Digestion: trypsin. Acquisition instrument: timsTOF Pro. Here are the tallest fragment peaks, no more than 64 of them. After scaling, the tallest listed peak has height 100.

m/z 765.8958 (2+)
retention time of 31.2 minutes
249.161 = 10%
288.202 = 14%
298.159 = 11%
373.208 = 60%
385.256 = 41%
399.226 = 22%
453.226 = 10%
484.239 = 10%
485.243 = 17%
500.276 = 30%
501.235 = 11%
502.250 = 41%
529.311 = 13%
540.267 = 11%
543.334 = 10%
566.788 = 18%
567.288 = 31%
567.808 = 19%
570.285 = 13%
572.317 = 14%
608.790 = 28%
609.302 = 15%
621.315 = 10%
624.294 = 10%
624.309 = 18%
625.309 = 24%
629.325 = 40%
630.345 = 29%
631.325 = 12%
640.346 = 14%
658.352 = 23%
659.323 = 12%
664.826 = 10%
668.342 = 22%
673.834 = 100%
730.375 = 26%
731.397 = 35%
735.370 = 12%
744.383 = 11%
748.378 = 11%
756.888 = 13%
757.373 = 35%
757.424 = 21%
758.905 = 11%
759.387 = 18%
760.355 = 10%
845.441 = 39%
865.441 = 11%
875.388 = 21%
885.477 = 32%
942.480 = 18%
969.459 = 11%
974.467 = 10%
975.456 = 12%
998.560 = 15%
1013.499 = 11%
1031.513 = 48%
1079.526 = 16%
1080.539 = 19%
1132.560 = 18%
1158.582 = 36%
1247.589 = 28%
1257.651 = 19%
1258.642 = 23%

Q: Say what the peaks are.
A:
mz,ion
373.208,y3
502.250,y4
630.345,y5
731.397,y6
845.441,y7
1031.513,y8
1132.560,y9
566.788,y9^2
1247.589,y10
624.294,y10^2
673.834,y11^2
730.375,y12^2
399.226,b4
500.276,b5
1158.582,b10
484.239,y4-18
1013.499,y8-18
664.826,y11-18^2
668.342,b6-18
756.888,p-18^2
757.373,p-17^2

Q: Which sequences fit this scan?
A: {"AIVDTWNTKEPEK": 0.99}

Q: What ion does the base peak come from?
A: Assignment for m/z 673.834: y11^2, i.e. the last 11 residues (VDTWNTKEPEK), charge 2+.

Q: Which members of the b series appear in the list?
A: b4, b5 and b10.

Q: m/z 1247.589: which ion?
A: Identity of m/z 1247.589: y10 - the last 10 residues (DTWNTKEPEK), charge 1+.